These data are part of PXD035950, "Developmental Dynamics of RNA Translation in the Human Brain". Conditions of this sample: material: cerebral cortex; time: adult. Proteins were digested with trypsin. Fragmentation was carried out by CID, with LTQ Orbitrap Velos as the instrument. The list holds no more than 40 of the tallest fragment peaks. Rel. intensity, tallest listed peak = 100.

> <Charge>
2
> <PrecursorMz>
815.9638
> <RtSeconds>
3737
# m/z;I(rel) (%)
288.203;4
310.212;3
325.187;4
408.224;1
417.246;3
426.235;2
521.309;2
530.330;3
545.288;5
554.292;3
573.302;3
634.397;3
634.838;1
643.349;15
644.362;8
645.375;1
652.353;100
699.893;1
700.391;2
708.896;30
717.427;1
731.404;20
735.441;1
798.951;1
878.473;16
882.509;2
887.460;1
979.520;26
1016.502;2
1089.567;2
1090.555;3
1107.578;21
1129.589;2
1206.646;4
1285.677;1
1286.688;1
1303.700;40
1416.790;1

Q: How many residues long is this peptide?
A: A total of 14 residues.

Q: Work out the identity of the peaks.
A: 288.203 [y2]; 310.212 [b3-H2O]; 325.187 [int PVQ]; 417.246 [y3]; 426.235 [int PVQT]; 530.330 [y4]; 545.288 [y9-H2O++]; 554.292 [y9++]; 573.302 [int PVQTF]; 634.397 [b6-H2O]; 643.349 [y11-H2O++]; 652.353 [y11++]; 699.893 [y12-H2O++]; 700.391 [y12-H2O++ 13C]; 708.896 [y12++]; 731.404 [y6]; 735.441 [b7-H2O]; 878.473 [y7]; 882.509 [b8-H2O]; 979.520 [y8]; 1089.567 [y9-H2O]; 1090.555 [y9-NH3]; 1107.578 [y9]; 1206.646 [y10]; 1303.700 [y11]; 1416.790 [y12]

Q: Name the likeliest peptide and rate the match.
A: ITIPVQTFSNLQ[+0.9840]IR (almost certain)

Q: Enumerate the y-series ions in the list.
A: y2, y3, y4, y6, y7, y8, y9, y10, y11 and y12.